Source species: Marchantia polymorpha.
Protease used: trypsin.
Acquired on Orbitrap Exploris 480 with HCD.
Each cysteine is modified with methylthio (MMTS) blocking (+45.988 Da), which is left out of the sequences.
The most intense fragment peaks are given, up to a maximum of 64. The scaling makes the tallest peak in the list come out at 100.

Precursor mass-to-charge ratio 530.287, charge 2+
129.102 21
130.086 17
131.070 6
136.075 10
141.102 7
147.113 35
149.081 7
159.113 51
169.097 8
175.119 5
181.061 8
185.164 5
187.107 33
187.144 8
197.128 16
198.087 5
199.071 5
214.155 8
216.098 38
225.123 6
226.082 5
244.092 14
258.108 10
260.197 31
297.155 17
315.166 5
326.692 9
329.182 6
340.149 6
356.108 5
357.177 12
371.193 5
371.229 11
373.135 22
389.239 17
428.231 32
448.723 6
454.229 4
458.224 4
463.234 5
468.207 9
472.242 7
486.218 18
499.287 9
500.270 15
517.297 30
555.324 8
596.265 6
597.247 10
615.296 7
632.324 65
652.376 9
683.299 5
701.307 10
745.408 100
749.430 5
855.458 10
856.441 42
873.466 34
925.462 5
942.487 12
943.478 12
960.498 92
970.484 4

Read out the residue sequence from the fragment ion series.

At charge 2+, a precursor m/z of 530.287 gives a neutral mass of 1058.559 Da.

y series (read from the C-terminus; start 19.018, water plus a proton):
y1 147.113: +128.095 = K
y2 260.197: +113.084 = L/I
y3 389.239: +129.042 = E
y4 517.297: +128.058 = Q
y5 632.324: +115.027 = D
y6 745.408: +113.084 = L/I
y7 873.466: +128.058 = Q
y8 960.498: +87.032 = S
From the last y ion to the whole peptide (MH+): 99.07 = V

Take a proton (1.007) as the start and read the b series from the N-terminus:
b2 187.107: +186.100 = a gap that may be S + V (this step gives no order)
b3 315.166: +128.059 = Q

The match is VSQLDQELK (calculated mass 1058.561 Da). The mass differences alone cannot distinguish L from I.

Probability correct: 0.99
Marked peaks:
745.408 y6
960.498 y8
632.324 y5
159.113 a2
856.441 y7-17
216.098 int SQ
147.113 y1
873.466 y7
187.107 b2
428.231 y7-18^2
260.197 y2
517.297 y4
373.135 int DQE
129.102 y1-18
486.218 int LDQE
389.239 y3
130.086 y1-17
297.155 b3-18
500.270 y4-17
244.092 int DQ
357.177 int QLD
942.487 y8-18
943.478 y8-17
371.229 y3-18
258.108 int QE
855.458 y7-18
499.287 y4-18
169.097 b2-18
472.242 y8-17^2
615.296 y5-17
329.182 int SQL
315.166 b3
198.087 int SQ-18
371.193 int QEL